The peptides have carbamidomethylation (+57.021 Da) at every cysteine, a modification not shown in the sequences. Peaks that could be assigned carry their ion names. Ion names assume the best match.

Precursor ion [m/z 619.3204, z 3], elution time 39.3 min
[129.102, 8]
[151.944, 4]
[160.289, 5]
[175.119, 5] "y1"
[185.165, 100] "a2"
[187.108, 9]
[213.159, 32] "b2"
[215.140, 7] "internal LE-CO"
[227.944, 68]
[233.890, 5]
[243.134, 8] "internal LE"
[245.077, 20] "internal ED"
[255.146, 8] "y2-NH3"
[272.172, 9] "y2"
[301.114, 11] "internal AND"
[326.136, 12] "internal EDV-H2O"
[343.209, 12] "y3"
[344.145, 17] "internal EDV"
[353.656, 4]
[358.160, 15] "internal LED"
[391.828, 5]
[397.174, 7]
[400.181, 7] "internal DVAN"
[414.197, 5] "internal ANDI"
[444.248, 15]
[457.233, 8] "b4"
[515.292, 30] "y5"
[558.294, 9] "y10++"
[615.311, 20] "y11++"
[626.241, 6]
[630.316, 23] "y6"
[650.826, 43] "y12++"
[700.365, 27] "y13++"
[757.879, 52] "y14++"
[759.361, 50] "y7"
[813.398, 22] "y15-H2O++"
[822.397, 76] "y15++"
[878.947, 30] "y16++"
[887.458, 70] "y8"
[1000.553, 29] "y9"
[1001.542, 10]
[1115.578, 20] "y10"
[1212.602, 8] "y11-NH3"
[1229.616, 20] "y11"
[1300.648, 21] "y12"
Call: VLEDVANDIKEDATAPR, 99%
Mods: none; Elemental formula: C78H130N22O30; Bond coverage: 15 of 16; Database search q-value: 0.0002; Neutral mass: 1854.939 Da

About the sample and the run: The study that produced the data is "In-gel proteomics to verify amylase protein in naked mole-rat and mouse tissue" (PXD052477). Species listed for the study: Mus musculus and Heterocephalus glaber. Conditions of this sample: extract: in-gel tryptic digest. The protein sample was treated with trypsin for digestion. Tandem mass spectra were obtained on Orbitrap Exploris 480 by means of HCD fragmentation.